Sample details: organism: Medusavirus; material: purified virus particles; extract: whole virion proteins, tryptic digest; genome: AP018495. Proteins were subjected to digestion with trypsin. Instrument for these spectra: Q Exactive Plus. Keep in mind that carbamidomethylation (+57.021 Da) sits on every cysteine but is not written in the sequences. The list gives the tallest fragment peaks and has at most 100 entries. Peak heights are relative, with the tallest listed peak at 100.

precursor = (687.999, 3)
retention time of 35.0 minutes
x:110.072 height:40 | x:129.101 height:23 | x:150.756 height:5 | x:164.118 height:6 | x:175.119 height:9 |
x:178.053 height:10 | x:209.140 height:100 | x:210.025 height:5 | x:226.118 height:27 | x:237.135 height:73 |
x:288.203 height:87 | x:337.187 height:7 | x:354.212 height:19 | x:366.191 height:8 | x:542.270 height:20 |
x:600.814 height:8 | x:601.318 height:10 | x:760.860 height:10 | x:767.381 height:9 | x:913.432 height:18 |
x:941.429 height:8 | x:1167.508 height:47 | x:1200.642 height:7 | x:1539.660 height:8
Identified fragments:
y1 175.119
y2 288.203
y9 1167.508
y12++ 760.860
y15++ 913.432
b2 237.135
b5 542.270
b7 767.381
b3-H2O 366.191
a2 209.140
internal PQ 226.118
internal PQK 354.212
imm. H 110.072
Matches:
- HVFGTPQKPENCYTDIR | 0.90
Formula: C90H136N26O28S | Calculated monoisotopic mass: 2060.9738 Da | Explained intensity: 83% | Backbone bonds with an ion: 6 of 16 | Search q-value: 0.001 | Residues whose order the peaks leave open: H1-V2, F3-T5, P6-Q7, P9-D15